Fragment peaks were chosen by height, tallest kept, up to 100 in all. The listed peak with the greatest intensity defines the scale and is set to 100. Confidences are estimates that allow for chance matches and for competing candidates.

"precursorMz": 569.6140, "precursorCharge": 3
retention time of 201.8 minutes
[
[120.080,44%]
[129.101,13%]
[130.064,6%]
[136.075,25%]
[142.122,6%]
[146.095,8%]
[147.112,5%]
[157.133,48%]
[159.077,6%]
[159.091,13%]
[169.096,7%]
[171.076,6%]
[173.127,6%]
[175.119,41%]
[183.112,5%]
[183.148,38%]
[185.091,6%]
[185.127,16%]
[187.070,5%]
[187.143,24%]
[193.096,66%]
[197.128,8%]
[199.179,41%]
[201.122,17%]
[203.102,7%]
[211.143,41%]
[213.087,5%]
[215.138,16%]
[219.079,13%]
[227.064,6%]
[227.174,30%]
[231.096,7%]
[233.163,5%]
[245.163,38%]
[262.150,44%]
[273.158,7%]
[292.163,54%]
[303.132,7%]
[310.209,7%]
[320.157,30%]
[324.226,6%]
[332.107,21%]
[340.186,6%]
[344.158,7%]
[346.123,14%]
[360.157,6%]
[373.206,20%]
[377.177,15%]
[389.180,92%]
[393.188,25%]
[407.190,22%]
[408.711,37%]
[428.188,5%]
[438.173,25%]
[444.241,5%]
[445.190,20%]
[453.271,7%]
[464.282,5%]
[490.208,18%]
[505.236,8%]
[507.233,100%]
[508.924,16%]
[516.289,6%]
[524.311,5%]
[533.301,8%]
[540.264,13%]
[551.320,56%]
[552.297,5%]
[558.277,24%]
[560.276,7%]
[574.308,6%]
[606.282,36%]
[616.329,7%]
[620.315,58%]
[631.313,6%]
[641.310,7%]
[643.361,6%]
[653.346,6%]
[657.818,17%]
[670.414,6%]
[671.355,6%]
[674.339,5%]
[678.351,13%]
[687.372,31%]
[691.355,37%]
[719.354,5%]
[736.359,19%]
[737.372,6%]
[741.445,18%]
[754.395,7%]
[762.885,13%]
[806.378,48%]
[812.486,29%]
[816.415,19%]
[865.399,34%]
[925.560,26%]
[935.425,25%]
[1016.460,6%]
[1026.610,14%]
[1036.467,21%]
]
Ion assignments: 507.23 y4; 620.32 y5; 806.38 y7; 199.18 a2; 175.12 y1; 691.36 y6; 227.17 b2; 393.19 y3; 935.43 y8; 558.28 b5; 332.11 internal TDD; 1036.47 y9; 445.19 internal LTDD; 490.21 y4-NH3; 346.12 internal TED; 540.26 b5-H2O; 754.40 b7-H2O; 310.21 b3-H2O; 653.35 b6-H2O; 671.36 b6; 1016.46 b9; 643.36 a6; 674.34 y6-NH3
First choice: LLTDDITEDALNSMR, probability 99%
Calculated mass: 1705.8193 Da | Bonds covered: 10 of 14 | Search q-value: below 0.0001 | Stretches of unproven order: T3-D5, S13-M14

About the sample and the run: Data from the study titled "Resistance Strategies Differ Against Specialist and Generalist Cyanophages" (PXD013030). Recorded for this sample: organism: Synechococcus; treatment: cyanophage infection. Proteins were digested with trypsin. MS2 spectra: HCD, acquired on Q Exactive.